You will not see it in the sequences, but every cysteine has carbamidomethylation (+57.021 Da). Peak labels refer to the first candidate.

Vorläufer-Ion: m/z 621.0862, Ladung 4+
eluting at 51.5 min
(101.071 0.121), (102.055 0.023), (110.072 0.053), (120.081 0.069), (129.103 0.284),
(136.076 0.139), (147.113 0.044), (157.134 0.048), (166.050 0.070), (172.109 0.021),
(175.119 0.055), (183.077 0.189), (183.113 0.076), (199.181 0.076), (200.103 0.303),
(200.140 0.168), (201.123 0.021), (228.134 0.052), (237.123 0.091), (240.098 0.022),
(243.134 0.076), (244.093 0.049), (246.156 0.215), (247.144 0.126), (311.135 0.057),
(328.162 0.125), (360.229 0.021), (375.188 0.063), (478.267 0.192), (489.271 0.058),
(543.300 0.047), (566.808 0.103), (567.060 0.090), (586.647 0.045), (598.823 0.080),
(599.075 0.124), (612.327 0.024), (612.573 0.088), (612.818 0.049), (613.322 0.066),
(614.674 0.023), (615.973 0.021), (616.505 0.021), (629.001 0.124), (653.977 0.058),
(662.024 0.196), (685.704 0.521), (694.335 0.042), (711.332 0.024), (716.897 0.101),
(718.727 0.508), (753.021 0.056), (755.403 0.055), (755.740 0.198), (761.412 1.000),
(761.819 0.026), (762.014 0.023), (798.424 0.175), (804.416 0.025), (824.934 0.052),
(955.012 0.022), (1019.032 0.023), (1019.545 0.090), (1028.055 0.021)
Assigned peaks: y19³⁺ at 761.412, y17³⁺ at 685.704, y18³⁺ at 718.727, b2 at 200.103, y2 at 246.156, y16³⁺ at 662.024, b2-NH3 at 183.077, QV-CO internal at 200.140, b3 at 328.162, y15³⁺ at 629.001, Imm-Q at 101.071, y17-NH3²⁺ at 1019.545, EI internal at 243.134, b3-NH3 at 311.135, y1 at 175.119, QV internal at 228.134, y13³⁺ at 543.300, Imm-E at 102.055, a2 at 172.109, y17²⁺ at 1028.055
Top hit: AQQVAVQEQEIARREKELEAR
Reliability: 90%
Could also be: none in contention
Modified residues: none | Formula: C103H177N35O36 | Precursor error: +2.5 ppm | Matched intensity: 56% | Bond coverage: 8 of 20 | Protein match: Flotillin-1 (FLOT1, O75955) | Residues: 262-282 | Order taken from the database: A1-Q2, Q7-E8, Q9-E19

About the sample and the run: Taxonomy: Homo sapiens. Recorded for this sample: strain: K562; material: nuclear fraction; extract: total protein; method: nanoLC-MS/MS Q Exactive Plus, data-dependent; fraction: unfractionated. Cleaved with trypsin. Frag. method: HCD.